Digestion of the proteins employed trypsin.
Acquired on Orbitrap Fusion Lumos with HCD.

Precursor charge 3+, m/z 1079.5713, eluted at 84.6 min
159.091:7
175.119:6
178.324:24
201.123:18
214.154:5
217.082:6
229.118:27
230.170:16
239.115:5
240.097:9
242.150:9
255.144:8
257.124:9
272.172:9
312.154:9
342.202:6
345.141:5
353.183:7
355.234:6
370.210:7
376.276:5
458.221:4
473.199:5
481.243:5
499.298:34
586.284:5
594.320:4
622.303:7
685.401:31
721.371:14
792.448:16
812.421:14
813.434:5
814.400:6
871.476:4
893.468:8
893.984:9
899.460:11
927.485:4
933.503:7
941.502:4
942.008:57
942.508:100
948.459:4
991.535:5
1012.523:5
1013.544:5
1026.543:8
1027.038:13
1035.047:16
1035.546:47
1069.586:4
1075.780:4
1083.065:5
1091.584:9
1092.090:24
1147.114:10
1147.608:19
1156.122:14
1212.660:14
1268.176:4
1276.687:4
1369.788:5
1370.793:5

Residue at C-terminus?
R, that is, arginine.

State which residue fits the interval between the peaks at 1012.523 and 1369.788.
Taking the difference yields 357.265, in agreement with lysine (K) with a TMT 6/10/11-plex tag, residue mass 357.258.

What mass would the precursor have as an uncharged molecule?
(m/z − 1.00728) × 3 = 3235.692 Da.

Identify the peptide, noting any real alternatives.
* VELSEQQLQLWPSDVDK(tmt)LSPTDNLPR (high, 99%)

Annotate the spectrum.
mz,ion
175.119,y1
272.172,y2
499.298,y4
812.421,y7
899.460,y8
1012.523,y9
1369.788,y10
685.401,y10++
792.448,y12++
893.468,y14++
942.008,y15++
1035.047,y16++
1091.584,y17++
229.118,b2
342.202,b3
814.400,b7
927.485,b8
255.144,y2-NH3
933.503,y15-NH3++
1026.543,y16-NH3++
1083.065,y17-NH3++
1147.114,y18-NH3++
201.123,a2
214.154,int QL-CO
217.082,int SE
242.150,int QL
257.124,int QQ
345.141,int SEQ
355.234,int LQL
370.210,int QQL
458.221,int LSEQ
473.199,int SEQQ
871.476,int PSDVDK(tmt)
159.091,immonium W
230.170,cleaved tag
942.508,y15++ isotope
1027.038,y16-NH3++ isotope
1092.090,y17++ isotope
1147.608,y18-NH3++ isotope
1370.793,y10 isotope

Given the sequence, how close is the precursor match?
The m/z should be 1079.5715 in theory, so the error is -0.2 ppm.

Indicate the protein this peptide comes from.
2',3'-cyclic-nucleotide 3'-phosphodiesterase (CNP, P09543), residues 300 to 325.